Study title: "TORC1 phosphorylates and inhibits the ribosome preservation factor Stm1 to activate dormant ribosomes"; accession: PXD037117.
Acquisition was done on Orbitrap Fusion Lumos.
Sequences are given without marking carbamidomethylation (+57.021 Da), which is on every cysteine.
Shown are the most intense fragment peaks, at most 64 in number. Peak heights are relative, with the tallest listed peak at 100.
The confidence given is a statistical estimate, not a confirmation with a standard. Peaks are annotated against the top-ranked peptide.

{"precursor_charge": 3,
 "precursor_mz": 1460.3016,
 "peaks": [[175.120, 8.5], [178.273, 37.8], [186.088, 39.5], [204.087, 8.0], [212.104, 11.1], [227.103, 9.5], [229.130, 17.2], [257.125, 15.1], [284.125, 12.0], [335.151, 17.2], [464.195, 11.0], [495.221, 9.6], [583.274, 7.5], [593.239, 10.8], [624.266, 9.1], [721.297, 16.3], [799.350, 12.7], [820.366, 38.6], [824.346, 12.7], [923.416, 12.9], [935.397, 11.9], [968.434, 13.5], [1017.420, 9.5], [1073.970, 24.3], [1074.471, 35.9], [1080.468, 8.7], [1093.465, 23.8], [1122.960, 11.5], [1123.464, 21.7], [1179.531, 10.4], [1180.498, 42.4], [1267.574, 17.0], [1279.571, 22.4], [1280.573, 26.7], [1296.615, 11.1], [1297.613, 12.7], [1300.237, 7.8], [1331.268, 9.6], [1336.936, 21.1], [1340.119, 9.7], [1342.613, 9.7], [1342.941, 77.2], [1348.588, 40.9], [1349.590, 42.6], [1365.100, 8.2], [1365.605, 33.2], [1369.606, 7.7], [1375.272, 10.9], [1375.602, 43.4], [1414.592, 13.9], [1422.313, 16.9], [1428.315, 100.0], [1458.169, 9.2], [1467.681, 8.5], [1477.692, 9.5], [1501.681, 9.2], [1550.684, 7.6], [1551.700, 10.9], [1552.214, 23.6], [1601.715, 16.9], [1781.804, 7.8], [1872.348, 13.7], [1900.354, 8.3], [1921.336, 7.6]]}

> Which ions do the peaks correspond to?
y1 +R: 175.120
y2 +C: 335.151
y3 +E: 464.195
y4 +E: 593.239
y5 +Q: 721.297
y6 +V: 820.366
y7 +D: 935.397
y9 +GT: 1093.465
y10 +S: 1180.498
y11 +V: 1279.571
y19++: 1122.960
b3 +GGA: 186.088
b4 +A: 257.125
b12: 1080.468
b13 +V: 1179.531
b14 +T: 1280.573
b30++: 1550.684
y12-H3PO4: 1348.588
y19-H3PO4++: 1073.970
y24-H3PO4++: 1365.100
y28-H3PO4++: 1551.700
b15-H2O: 1349.590
b29-H2O++: 1458.169
b30-H3PO4++: 1501.681
a4: 229.130
int. PN: 212.104
int. PE: 227.103
int. PEG: 284.125
int. PEGPN: 495.221
int. PEQEV: 583.274
int. PEGPNE: 624.266
y19-H3PO4++ iso1: 1074.471
y19++ iso1: 1123.464
y28-H3PO4++ iso1: 1552.214

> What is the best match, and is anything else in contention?
GGAAPEGPNEAEVTSGKPEQEVPDAEEEKS(ph)VSGTDVQEECR, 98%

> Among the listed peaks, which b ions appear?
b3, b4, b12, b13, b14 and b30.